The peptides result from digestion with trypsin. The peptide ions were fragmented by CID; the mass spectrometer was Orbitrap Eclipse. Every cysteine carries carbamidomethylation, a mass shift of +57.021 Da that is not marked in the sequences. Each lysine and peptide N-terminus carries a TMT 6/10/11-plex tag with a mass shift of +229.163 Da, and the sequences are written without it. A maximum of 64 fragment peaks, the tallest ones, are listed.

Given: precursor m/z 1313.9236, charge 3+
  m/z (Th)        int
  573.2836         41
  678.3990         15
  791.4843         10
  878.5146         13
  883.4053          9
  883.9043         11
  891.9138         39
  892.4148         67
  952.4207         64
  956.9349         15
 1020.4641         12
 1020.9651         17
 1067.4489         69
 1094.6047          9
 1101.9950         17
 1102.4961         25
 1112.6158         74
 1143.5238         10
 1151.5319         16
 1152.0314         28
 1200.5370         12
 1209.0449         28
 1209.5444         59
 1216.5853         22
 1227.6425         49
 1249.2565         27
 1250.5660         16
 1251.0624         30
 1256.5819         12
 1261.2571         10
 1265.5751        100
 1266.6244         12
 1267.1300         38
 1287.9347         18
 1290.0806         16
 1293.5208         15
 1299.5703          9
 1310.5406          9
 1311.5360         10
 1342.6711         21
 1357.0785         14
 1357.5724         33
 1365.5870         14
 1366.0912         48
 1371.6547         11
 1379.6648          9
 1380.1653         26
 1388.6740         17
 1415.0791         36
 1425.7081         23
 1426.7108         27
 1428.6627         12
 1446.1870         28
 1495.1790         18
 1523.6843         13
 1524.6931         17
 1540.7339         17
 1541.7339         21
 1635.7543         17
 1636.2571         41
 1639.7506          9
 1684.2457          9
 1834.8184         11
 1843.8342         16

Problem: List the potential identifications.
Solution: NNDTYDDQDKDEQYVDT(ph)DDSFSLSNTK (confidence 99%)

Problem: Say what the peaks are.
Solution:
* 573.2836 = b(3)
* 678.3990 = y(4)
* 791.4843 = y(5)
* 878.5146 = y(6)
* 883.4053 = b(11)-NH3^2
* 883.9043 = b(11)-NH3^2 iso1
* 891.9138 = b(11)^2
* 892.4148 = b(11)^2 iso1
* 952.4207 = b(6)
* 1020.4641 = b(13)^2
* 1020.9651 = b(13)^2 iso1
* 1067.4489 = b(7)
* 1094.6047 = y(8)-H2O
* 1101.9950 = b(14)^2
* 1102.4961 = b(14)^2 iso1
* 1112.6158 = y(8)
* 1151.5319 = b(15)^2
* 1152.0314 = b(15)^2 iso1
* 1200.5370 = b(16)-NH3^2
* 1209.0449 = b(16)^2
* 1209.5444 = b(16)^2 iso1
* 1227.6425 = y(9)
* 1250.5660 = b(17)-H3PO4^2
* 1251.0624 = b(17)-H3PO4^2 iso1
* 1266.6244 = y(18)-H3PO4^2
* 1310.5406 = b(9)
* 1311.5360 = b(9) iso1
* 1342.6711 = y(10)
* 1365.5870 = b(19)-H3PO4^2
* 1425.7081 = y(11)-H3PO4
* 1426.7108 = y(11)-H3PO4 iso1
* 1523.6843 = y(11)
* 1524.6931 = y(11) iso1
* 1540.7339 = y(12)-H3PO4
* 1541.7339 = y(12)-H3PO4 iso1
* 1684.2457 = y(24)^2

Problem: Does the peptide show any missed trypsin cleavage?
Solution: 1, located after K10.

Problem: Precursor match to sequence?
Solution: Since the calculated m/z is 1313.9227, the error works out to +0.7 ppm.

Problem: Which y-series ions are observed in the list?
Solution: y4, y5, y6, y8, y9, y10, y11 and y24.

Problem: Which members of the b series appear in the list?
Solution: b3, b6, b7, b9, b11, b13, b14, b15 and b16.